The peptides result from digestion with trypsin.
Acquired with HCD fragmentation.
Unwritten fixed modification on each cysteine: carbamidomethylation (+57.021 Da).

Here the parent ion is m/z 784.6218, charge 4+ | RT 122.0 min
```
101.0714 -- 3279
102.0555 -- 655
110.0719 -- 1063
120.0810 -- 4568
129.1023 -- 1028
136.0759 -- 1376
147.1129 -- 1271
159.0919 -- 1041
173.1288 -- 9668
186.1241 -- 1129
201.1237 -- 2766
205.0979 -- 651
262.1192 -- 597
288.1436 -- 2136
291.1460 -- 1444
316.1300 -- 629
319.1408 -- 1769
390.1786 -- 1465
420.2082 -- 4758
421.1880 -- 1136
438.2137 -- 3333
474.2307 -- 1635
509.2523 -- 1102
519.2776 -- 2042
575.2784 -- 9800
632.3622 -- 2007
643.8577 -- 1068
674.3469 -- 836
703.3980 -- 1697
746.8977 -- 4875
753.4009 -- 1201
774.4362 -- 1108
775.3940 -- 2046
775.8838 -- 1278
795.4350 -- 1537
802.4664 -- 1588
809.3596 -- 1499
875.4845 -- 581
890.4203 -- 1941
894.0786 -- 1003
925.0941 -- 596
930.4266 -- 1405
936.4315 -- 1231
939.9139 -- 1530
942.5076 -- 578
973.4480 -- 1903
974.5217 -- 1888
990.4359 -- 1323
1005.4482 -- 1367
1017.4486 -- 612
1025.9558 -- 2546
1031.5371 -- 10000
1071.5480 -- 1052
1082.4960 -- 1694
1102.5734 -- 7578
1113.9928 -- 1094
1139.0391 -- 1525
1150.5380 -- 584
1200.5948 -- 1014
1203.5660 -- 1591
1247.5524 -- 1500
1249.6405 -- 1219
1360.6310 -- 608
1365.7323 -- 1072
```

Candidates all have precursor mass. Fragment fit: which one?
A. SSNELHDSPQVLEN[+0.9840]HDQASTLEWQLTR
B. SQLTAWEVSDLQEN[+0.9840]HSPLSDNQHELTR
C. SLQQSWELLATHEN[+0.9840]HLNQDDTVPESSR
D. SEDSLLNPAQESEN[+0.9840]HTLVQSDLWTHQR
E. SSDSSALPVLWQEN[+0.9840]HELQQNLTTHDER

C.

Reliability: almost certain, 98%
Annotated peaks: imm(Q) at 101.0714; imm(E) at 102.0555; imm(H) at 110.0719; imm(W) at 159.0919; a2+ at 173.1288; b2+ at 201.1237; y5++ at 288.1436; y5+ at 575.2784; y6+ at 674.3469; y7+ at 775.3940; y8+ at 890.4203; y24+++ at 936.4315; y16++ at 939.9139; y17++ at 990.4359; y9+ at 1005.4482; y18-NH3++ at 1017.4486; y18++ at 1025.9558; y19++ at 1082.4960; y20++ at 1139.0391; y21++ at 1203.5660; y11+ at 1247.5524; y12+ at 1360.6310